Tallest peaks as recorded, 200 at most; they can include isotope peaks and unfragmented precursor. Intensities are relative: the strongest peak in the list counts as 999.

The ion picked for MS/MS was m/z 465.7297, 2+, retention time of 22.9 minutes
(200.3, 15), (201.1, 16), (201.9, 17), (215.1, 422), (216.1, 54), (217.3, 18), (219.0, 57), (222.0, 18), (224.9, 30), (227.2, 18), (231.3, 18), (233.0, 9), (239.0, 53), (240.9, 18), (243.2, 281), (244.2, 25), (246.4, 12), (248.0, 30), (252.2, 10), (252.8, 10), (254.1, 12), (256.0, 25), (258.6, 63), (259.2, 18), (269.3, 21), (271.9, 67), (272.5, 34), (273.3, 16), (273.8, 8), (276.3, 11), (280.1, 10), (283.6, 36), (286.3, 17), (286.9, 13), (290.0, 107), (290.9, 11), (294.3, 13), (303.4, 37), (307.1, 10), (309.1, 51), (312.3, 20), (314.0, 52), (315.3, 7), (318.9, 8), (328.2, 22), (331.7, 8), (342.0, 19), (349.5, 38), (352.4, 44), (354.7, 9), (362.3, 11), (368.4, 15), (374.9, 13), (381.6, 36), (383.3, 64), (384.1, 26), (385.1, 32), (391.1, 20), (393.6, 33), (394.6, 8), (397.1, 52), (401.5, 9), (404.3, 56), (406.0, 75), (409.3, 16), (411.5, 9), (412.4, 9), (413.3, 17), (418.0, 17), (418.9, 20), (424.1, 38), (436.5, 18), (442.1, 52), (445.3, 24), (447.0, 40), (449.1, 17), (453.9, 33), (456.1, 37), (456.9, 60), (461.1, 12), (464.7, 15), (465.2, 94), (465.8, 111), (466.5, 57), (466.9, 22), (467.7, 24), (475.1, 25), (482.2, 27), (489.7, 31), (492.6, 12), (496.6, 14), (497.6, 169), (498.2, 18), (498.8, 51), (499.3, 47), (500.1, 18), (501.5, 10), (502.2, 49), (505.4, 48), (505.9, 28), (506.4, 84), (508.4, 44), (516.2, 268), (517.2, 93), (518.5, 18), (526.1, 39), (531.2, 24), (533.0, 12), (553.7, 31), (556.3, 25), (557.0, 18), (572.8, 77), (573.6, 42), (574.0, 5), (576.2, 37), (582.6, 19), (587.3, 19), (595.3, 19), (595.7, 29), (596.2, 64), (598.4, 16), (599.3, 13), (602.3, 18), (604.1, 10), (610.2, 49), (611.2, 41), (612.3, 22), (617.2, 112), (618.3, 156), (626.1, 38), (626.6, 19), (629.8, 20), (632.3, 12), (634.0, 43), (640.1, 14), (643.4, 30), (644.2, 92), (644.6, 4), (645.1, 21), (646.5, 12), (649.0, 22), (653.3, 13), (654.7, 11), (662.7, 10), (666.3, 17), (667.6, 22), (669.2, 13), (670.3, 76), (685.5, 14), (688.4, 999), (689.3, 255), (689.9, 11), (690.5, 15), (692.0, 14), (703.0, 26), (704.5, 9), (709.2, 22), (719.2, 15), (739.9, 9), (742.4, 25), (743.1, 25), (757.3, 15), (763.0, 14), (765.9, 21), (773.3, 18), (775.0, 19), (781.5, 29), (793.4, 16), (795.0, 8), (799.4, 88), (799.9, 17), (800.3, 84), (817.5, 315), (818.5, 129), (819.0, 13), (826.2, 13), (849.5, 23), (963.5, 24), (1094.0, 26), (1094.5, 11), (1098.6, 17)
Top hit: IEATPEDR
Estimated probability: 0.99
Modifications: none
Elemental formula: C38H63N11O16
Theoretical neutral mass: 929.4454 Da
Intensity explained: 41%
Cleavages seen: 5 of 7
Neutral mass: 929.445 Da
Stretches of unproven order: P5-E6, D7-R8
Peak labels: [(290.0, "y2"), (516.2, "y4"), (617.2, "y5"), (688.4, "y6"), (817.5, "y7"), (243.2, "b2"), (499.3, "y4-NH3"), (670.3, "y6-H2O"), (799.4, "y7-H2O"), (215.1, "a2"), (500.1, "y4-NH3 iso1"), (517.2, "y4 iso1"), (689.3, "y6 iso1"), (818.5, "y7 iso1")]

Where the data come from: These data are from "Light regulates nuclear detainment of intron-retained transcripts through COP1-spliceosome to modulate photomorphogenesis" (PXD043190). Organism of origin: Arabidopsis thaliana. Sample details: genotype: DCS5 overexpression (YFP tag); treatment: immunoprecipitation bait DCS5 (YFP tag). Digestion: trypsin. Run on Orbitrap Fusion, fragmented with HCD. Fragments were measured at unit resolution, so match them within 0.5 m/z.